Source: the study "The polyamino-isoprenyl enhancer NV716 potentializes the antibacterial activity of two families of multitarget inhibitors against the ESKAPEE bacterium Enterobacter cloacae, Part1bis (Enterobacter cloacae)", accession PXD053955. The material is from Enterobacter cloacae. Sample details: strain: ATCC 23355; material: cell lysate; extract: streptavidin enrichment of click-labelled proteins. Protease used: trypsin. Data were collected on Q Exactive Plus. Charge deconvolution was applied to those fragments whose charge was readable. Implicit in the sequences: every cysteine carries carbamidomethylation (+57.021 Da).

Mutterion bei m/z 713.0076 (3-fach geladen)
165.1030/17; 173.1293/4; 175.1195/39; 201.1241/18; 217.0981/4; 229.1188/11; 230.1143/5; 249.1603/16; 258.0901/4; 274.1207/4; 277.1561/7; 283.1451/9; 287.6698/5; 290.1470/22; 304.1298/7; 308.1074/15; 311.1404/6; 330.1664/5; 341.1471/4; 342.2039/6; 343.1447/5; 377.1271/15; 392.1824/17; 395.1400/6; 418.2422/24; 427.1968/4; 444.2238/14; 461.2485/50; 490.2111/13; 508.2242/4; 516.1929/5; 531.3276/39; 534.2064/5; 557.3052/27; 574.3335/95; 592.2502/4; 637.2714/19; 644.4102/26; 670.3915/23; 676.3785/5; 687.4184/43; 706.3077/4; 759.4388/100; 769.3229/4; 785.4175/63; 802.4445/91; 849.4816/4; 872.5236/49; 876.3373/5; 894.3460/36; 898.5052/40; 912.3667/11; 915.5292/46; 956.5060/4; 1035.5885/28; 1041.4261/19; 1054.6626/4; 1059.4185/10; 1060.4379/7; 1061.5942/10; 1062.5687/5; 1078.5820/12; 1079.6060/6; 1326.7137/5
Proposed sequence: FCSIEMGSFYLDIIK(+43.01)DR (confidence 90%)
Calculated monoisotopic mass: 2136.0020 Da
Mass error: -0.5 ppm
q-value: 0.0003
Source protein: Isoleucine--tRNA ligase (ileS, A0A7H8U9I7)
Protein's organism: Enterobacter cloacae
Precursor neutral mass: 2136.001 Da
Peak assignments: 173.1293: int(SI-CO), 175.1195: y1, 201.1241: int(SI), 229.1188: int(LD), 249.1603: int(YL-CO), 277.1561: int(YL), 283.1451: int(FY-CO), 287.6698: y4(2+), 290.1470: y2, 308.1074: b2, 311.1404: int(FY), 330.1664: int(SIE), 342.2039: int(LDI), 377.1271: b3-H2O, 392.1824: int(YLD), 395.1400: b3, 444.2238: y3-NH3, 461.2485: y3, 490.2111: b4-H2O, 508.2242: b4, 557.3052: y4-NH3, 574.3335: y4, 637.2714: b5, 670.3915: y5-NH3, 687.4184: y5, 785.4175: y6-NH3, 802.4445: y6, 894.3460: b8-H2O, 898.5052: y7-NH3, 912.3667: b8, 915.5292: y7, 1041.4261: b9-H2O